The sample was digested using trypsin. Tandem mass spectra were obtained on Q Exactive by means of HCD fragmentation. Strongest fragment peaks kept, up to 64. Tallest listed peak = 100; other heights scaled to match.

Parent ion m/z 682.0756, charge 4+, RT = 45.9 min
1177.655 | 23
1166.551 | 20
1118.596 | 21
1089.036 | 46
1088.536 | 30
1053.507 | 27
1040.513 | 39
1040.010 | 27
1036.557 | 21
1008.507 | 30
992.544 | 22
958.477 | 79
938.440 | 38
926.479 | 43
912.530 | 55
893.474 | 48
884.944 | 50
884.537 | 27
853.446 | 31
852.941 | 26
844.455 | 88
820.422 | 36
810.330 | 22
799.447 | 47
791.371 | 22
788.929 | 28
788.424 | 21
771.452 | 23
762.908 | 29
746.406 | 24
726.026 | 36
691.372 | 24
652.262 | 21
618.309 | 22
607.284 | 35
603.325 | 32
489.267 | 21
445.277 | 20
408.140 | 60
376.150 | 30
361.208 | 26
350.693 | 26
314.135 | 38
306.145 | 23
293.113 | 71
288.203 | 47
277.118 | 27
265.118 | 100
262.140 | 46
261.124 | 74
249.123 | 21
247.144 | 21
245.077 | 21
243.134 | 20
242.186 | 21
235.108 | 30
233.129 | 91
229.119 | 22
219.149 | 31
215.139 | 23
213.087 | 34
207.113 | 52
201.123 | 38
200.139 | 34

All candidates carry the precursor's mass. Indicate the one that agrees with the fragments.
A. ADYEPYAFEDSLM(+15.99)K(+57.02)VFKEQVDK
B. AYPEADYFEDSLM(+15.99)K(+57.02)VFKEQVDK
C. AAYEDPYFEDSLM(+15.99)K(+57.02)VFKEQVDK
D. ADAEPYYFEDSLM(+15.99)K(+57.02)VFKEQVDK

AAYEDPYFEDSLM(+15.99)K(+57.02)VFKEQVDK (C).

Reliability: 0.90
Ion assignments: 262.140 [y2]; 306.145 [b3]; 361.208 [y3]; 376.150 [internal DPY]; 408.140 [internal YED]; 489.267 [y4]; 618.309 [y5]; 652.262 [internal PYFED]; 726.026 [y17(3+)]; 746.406 [y6]; 762.908 [y12(2+)]; 788.424 [y13-CH4SO(2+)]; 788.929 [y13-CH4SO(2+) iso1]; 810.330 [b7]; 820.422 [y13(2+)]; 852.941 [y14-CH4SO(2+)]; 853.446 [y14-CH4SO(2+) iso1]; 884.944 [y14(2+)]; 893.474 [y7]; 926.479 [y15-CH4SO(2+)]; 958.477 [y15(2+)]; 992.544 [y8]; 1040.010 [y16(2+)]; 1040.513 [y16(2+) iso1]; 1088.536 [y17(2+)]; 1089.036 [y17(2+) iso1]; 1177.655 [y9]